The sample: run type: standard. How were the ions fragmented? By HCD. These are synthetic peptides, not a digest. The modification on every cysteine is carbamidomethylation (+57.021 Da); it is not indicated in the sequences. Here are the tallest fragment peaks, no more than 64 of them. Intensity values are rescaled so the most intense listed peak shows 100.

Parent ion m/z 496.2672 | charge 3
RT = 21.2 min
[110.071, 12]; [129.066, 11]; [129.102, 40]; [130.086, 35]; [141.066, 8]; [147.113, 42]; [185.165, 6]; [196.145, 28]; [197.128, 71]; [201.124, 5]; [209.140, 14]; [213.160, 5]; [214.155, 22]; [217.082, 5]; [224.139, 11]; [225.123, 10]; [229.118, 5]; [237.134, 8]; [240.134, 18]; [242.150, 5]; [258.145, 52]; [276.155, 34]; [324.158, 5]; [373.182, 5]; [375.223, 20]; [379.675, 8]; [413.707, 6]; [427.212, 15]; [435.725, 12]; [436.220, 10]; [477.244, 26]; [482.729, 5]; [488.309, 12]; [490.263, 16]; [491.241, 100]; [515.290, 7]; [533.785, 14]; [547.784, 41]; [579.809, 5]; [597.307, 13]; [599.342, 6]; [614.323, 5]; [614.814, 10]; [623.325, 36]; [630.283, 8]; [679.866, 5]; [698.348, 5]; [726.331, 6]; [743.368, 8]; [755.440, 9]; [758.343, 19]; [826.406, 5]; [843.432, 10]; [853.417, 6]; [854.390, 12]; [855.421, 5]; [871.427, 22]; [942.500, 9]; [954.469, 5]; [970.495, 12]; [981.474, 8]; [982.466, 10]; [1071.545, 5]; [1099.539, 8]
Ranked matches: {"QLSEREQQLVEK": "99%"}
PTMs: none
Chemical formula: C62H107N19O23
Error: +0.7 ppm
Bond coverage: 11 of 11
Measured neutral mass: 1485.780 Da
Stretches of unproven order: none
Peaks accounted for: 129.102 [y1-H2O], 130.086 [y1-NH3], 147.113 [y1], 185.165 [int. LV-CO], 201.124 [int. LS], 213.160 [int. LV], 214.155 [a2], 217.082 [int. SE], 224.139 [b2-H2O], 225.123 [b2-NH3], 229.118 [int. VE], 242.150 [b2], 258.145 [y2-H2O], 276.155 [y2], 373.182 [int. SER], 375.223 [y3], 427.212 [b7-H2O²⁺], 436.220 [b7²⁺], 488.309 [y4], 490.263 [p-H2O³⁺], 491.241 [b8-H2O²⁺], 515.290 [y8²⁺], 547.784 [b9-H2O²⁺], 579.809 [y9²⁺], 599.342 [y5-NH3], 614.323 [b5], 614.814 [y10-NH3²⁺], 623.325 [y10²⁺], 679.866 [y11²⁺], 743.368 [b6], 843.432 [a7], 853.417 [b7-H2O], 871.427 [b7], 981.474 [b8-H2O], 982.466 [b8-NH3]